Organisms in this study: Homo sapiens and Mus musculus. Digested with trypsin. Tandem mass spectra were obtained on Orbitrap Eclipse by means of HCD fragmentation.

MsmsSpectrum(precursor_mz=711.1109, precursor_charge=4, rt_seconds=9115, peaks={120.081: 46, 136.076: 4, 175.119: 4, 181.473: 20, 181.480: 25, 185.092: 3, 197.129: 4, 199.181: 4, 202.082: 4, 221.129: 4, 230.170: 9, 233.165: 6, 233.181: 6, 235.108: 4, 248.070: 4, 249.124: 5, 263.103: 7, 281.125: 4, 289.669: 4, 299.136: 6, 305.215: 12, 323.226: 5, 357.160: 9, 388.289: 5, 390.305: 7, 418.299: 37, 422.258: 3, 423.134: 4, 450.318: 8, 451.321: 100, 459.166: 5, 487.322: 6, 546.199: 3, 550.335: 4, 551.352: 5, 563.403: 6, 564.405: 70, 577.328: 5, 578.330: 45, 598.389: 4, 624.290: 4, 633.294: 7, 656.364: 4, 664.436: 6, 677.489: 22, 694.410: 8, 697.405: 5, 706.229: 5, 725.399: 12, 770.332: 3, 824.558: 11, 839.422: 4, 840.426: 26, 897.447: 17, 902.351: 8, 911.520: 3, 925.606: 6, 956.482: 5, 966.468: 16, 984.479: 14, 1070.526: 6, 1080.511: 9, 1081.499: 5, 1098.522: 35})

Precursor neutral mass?
Subtract 1.00728 from the m/z and multiply the result by 4: 2840.414 Da.

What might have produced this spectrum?
(tmtpro)-LC(cam)FDGSNPSNC(cam)SC(cam)LTFLIK(tmtpro), confident

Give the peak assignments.
120.081: immonium F
185.092: PS internal
202.082: SN internal
221.129: TF-CO internal
235.108: FD-CO internal
248.070: C(cam)S internal
249.124: TF internal
263.103: FD internal
281.125: SNP-H2O internal
299.136: SNP internal
305.215: whole tag
390.305: a1
418.299: b1
423.134: C(cam)FD internal
451.321: y1
459.166: PSNC(cam) internal
546.199: PSNC(cam)S internal
550.335: a2
564.405: y2
578.330: b2
677.489: y3
697.405: a3
706.229: PSNC(cam)SC(cam) internal
725.399: b3
824.558: y4
840.426: b4
897.447: b5
925.606: y5
956.482: a6
966.468: b6-H2O
984.479: b6
1070.526: a7
1080.511: b7-H2O
1081.499: b7-NH3
1098.522: b7